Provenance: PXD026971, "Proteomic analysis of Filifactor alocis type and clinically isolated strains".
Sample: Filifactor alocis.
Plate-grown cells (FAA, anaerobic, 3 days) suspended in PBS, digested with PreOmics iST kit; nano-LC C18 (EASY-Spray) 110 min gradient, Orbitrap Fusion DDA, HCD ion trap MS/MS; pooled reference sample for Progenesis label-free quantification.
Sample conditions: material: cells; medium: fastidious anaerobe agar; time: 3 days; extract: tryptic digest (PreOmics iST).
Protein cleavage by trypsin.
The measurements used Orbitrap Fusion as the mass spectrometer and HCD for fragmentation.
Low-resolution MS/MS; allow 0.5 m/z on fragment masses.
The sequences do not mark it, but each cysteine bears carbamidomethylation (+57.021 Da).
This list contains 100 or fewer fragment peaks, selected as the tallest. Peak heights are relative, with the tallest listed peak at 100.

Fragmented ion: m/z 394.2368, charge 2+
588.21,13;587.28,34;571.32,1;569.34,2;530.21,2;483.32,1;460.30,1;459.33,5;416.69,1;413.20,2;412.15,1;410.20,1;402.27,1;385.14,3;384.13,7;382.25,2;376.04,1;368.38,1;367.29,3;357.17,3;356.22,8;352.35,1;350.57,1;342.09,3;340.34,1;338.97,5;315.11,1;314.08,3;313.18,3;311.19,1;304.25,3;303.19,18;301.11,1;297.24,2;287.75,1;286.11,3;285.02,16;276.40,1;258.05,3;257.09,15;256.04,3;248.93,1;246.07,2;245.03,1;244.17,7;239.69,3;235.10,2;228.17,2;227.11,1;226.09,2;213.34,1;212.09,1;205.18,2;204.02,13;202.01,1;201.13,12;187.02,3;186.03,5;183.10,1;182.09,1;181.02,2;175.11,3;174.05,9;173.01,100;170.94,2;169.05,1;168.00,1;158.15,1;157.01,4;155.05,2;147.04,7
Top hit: TVGAGVVGK
Estimated probability: 0.99
Mods: none
Formula: C34H62N10O11
Monoisotopic mass: 786.4600 Da
Share of listed intensity explained: 56%
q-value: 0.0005
Protein: Elongation factor Tu (tuf, E8RK92)
Protein's organism: Filifactor alocis
Ion assignments:
147.04 → y1
204.02 → y2
303.19 → y3
459.33 → y5
587.28 → y7
201.13 → b2
186.03 → y2-H2O
173.01 → a2
460.30 → y5+i
588.21 → y7+i